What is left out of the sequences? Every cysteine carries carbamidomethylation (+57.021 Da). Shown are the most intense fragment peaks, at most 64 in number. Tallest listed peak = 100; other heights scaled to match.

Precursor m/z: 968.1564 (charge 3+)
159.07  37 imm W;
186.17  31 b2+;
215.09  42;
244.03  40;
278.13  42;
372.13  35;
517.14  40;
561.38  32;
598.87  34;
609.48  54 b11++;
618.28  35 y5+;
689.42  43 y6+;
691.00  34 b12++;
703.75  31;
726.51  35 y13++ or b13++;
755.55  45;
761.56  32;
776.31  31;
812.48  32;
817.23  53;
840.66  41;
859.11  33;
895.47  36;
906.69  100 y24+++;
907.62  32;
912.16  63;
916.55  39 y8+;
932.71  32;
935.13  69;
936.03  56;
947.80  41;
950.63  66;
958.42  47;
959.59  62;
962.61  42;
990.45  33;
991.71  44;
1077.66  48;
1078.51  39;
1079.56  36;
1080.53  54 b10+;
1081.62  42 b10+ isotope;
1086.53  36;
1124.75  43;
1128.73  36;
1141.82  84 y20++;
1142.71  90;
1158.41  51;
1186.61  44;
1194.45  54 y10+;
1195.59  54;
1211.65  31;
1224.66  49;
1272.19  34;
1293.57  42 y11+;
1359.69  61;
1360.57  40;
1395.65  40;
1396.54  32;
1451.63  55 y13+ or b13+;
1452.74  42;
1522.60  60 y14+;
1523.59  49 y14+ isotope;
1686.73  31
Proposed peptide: GKPEAHFSLIHYAGTVDYNIAGWLDK (confidence 99%)
Elemental formula: C135H196N34O38 | Theoretical neutral mass: 2901.4450 Da | Error: +0.8 ppm | Protein: Myosin-1 (MYH1, P12882) | Species: Homo sapiens | Observed mass: 2901.447 Da

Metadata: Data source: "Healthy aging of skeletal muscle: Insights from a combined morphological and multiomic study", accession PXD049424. The sample analysed here came from Homo sapiens. Recorded for this sample: material: skeletal muscle biopsy; clinical group: healthy (no neuromuscular disorder); extract: whole tissue protein lysate, tryptic digest. enzyme=trypsin. Mass spectrometer: Orbitrap Fusion Lumos. Fragmentation method: HCD. Fragment tolerance: 0.5 m/z.